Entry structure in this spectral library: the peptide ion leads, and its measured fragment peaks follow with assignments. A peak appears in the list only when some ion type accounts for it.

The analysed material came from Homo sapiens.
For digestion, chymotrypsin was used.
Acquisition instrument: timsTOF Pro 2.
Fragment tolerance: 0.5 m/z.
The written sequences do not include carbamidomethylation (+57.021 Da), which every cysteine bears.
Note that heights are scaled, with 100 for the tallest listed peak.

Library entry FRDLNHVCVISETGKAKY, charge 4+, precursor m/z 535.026
287.2	33	b2-NH3
310.2	17	y2
381.2	17	y3
392.2	78	b6++
441.8	45	b7++
509.3	23	y4
521.8	100	b8++
530.8	17	precursor-H2O++++
566.4	51	y5
571.3	90	b9++
627.8	51	b10++
629.3	25	b5-NH3
646.4	73	b5
647.4	20	b5 M+1
667.4	48	y6
671.4	41	b11++
726.9	16	b12-H2O++
766.4	15	b6-NH3
777.5	19	b13-H2O++
783.4	52	b6
784.4	24	b6 M+1
796.4	32	y7
882.5	19	b7
883.5	50	y8
884.5	17	y8 M+1
996.5	21	y9
Confidence in the match: confident, 99%

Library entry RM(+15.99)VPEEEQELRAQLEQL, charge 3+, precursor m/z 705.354
260.2	9	y2
371.2	12	y3-H2O
389.2	6	y3
403.2	21	b3
485.3	7	y4-NH3
502.3	6	y4
538.3	20	b13+++
550.3	6	y9++
572.8	12	b9++
619.3	27	b15+++
629.3	17	b5 or b10++
662.0	19	b16+++
699.7	12	precursor-H2O+++
701.4	8	y6
707.4	30	b11++
742.9	13	b12++
806.9	53	b13++
840.5	8	y7-NH3
841.5	6	y7-NH3 M+1
857.5	9	y7
863.4	39	b14++
887.4	10	b7
928.0	100	b15++
970.6	6	y8
992.0	49	b16++
Confidence in the match: confident, 99%